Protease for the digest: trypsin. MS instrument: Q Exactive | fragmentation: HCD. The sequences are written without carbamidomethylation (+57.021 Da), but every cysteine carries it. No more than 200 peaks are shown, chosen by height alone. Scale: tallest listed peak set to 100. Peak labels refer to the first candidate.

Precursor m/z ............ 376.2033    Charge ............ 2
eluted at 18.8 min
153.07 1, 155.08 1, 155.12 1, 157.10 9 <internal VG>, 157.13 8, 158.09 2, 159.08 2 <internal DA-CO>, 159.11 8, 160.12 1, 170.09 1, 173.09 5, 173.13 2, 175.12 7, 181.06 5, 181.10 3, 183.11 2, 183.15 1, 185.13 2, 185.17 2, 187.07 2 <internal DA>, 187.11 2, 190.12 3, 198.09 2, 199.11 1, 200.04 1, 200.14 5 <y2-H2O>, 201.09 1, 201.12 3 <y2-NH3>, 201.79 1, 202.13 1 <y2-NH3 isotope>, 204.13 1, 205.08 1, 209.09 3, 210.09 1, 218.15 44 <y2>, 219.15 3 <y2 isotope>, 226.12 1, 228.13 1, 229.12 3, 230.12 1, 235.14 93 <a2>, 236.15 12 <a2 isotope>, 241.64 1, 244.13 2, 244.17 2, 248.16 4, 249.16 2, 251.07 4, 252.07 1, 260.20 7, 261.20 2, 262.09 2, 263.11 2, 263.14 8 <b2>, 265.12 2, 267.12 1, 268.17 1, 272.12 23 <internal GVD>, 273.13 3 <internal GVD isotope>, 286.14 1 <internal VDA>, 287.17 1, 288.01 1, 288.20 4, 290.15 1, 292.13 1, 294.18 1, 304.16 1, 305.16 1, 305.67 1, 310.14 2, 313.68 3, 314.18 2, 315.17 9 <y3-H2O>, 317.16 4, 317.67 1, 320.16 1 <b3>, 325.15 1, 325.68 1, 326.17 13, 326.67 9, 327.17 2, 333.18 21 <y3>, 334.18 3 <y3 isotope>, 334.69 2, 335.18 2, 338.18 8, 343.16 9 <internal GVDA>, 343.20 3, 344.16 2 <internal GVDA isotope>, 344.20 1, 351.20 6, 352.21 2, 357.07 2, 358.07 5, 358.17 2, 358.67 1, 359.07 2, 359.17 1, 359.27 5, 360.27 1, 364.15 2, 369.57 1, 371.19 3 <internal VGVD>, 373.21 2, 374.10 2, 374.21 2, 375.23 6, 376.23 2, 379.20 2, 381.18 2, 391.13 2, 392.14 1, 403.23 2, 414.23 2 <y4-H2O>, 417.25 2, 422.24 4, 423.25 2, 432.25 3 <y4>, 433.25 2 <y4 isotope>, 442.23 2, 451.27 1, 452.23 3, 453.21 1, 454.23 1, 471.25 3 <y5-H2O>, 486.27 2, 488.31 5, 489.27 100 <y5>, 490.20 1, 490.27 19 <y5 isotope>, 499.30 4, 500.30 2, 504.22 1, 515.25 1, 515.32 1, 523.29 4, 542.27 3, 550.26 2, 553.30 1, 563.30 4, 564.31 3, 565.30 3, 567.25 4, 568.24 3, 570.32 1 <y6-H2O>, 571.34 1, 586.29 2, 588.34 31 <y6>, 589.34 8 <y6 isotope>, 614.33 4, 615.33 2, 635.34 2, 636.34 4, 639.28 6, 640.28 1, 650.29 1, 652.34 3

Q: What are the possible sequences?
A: YVGVDAK [confident]